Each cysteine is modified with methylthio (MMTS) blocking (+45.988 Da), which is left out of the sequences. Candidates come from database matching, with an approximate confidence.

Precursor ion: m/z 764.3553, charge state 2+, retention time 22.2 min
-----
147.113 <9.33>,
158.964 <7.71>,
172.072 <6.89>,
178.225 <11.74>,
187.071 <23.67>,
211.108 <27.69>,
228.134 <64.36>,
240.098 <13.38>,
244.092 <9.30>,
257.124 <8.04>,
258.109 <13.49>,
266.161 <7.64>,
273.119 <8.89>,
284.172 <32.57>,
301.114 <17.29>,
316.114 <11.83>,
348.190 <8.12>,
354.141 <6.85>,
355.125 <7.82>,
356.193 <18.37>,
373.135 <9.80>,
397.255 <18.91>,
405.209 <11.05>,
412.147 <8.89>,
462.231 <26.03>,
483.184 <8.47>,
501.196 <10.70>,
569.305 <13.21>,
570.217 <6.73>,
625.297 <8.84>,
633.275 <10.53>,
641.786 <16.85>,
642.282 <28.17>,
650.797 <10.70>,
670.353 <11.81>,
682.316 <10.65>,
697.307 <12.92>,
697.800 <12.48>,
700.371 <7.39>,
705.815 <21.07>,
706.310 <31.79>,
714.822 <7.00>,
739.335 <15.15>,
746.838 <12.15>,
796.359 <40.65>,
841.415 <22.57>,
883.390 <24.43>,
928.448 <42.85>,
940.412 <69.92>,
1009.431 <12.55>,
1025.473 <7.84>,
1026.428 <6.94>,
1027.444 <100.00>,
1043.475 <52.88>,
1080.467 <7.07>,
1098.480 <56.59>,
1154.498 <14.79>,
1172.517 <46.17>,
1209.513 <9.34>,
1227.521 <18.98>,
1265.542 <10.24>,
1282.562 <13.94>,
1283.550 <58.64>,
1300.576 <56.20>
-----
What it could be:
#1 VQQEDSGNTGDIHK: 99%
Calculated monoisotopic mass: 1526.6961 Da | Matched intensity: 56% | Measured neutral mass: 1526.696 Da
What each peak is: y1 = 147.113; int(GN) = 172.072; b2-NH3 = 211.108; b2 = 228.134; int(QE-H2O) = 240.098; int(QQ) = 257.124; int(QE) = 258.109; y2-H2O = 266.161; int(GNT) = 273.119; y2 = 284.172; int(QED-H2O) = 355.125; b3 = 356.193; int(QED) = 373.135; y3 = 397.255; int(QQED) = 501.196; y5 = 569.305; y12-H2O++ = 641.786; y12-NH3++ = 642.282; y12++ = 650.797; y6 = 670.353; y13-H2O++ = 705.815; y13-NH3++ = 706.310; y13++ = 714.822; y8 = 841.415; y9 = 928.448; y10-H2O = 1025.473; y10 = 1043.475; y11-H2O = 1154.498; y11 = 1172.517; b12-NH3 = 1227.521; y12-H2O = 1282.562; y12-NH3 = 1283.550; y12 = 1300.576

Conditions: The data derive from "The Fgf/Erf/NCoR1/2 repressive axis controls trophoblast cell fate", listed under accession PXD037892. Sample source (organism): Mus musculus. Conditions of this sample: strain: TSGFP trophoblast stem cell line; material: trophoblast stem cells; genotype: Tbl1x-3xFlag overexpression; treatment: PD0325901; dose: 3 µM; extract: anti-FLAG co-immunoprecipitation of nuclear extract, on-bead digest; method: Orbitrap Fusion Lumos. The proteins underwent trypsin digestion. The fragmentation method was HCD.